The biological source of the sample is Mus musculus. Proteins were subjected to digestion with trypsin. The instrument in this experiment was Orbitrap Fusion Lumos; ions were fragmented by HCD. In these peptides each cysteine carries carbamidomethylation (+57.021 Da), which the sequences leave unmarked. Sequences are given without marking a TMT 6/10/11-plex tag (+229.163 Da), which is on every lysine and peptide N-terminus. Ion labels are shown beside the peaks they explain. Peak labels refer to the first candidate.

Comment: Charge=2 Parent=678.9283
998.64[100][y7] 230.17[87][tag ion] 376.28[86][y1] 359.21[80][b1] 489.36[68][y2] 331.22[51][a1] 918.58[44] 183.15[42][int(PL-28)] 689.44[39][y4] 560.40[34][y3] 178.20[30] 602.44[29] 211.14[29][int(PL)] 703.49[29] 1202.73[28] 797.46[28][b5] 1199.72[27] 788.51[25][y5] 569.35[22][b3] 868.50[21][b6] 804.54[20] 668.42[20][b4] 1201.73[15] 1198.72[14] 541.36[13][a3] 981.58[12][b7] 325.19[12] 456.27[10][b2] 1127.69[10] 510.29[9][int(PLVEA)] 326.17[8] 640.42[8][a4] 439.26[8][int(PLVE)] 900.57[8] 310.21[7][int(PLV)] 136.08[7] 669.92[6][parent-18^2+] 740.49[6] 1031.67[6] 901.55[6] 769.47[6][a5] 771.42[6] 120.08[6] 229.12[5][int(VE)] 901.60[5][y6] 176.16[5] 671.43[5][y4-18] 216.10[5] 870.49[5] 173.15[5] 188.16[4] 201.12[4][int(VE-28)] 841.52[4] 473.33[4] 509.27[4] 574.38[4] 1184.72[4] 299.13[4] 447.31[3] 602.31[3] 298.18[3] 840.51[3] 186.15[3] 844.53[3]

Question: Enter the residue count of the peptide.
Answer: 8 amino acid residues.

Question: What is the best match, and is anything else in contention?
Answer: EPLVEALK - very high, 99%